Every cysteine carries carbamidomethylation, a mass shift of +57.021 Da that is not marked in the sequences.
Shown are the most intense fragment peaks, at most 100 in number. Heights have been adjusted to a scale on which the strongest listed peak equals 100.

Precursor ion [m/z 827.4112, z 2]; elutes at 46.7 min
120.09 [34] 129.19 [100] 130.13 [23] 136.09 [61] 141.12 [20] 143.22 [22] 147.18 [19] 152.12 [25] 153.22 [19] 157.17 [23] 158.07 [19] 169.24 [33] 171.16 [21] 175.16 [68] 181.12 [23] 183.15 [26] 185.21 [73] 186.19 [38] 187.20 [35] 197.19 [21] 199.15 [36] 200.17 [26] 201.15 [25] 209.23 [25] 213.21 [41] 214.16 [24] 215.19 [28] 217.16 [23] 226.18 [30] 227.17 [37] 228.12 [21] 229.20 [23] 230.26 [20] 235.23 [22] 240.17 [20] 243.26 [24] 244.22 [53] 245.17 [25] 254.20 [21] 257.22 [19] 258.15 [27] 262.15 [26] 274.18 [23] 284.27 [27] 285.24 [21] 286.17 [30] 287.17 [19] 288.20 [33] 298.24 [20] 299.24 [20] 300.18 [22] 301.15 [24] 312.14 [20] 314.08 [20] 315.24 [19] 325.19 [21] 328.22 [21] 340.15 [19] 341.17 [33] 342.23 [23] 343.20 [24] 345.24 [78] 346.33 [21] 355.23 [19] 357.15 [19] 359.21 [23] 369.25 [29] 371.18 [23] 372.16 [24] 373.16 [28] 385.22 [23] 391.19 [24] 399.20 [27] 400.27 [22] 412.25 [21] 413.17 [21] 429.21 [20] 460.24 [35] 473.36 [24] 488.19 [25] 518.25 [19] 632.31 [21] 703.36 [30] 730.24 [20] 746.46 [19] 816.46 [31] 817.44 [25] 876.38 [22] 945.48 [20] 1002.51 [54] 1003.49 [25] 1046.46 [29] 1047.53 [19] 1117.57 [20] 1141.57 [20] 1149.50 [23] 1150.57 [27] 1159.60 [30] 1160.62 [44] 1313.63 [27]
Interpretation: KDFNFGEITAADIGR
Estimated probability: 0.99
Chemical formula: C73H112N20O24; Calculated mass: 1652.8158 Da; Mass error: -4.8 ppm; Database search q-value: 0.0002; Observed mass: 1652.808 Da
Fragment ions:
y3	345.24
y1	175.16
y10	1002.51
b2	244.22
b2-NH3	227.17
y4	460.24
Imm-F	120.09
y8	816.46
y7	703.36
b2-H2O	226.18
b3-H2O	373.16
b4-NH3	488.19
y10+i	1003.49
b3	391.19
y9^2	473.36
y11	1149.50
y12^2	632.31
y3-NH3	328.22
y9	945.48

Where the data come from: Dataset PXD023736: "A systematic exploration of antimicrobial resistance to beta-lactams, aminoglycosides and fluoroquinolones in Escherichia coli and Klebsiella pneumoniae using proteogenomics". The sample comes from Escherichia coli. The sample: material: cell pellet; medium: Mueller-Hinton II broth; time: overnight culture. The protease here was trypsin. Spectra were recorded on Orbitrap Fusion Lumos using HCD fragmentation. Low-resolution MS/MS; allow 0.5 m/z on fragment masses.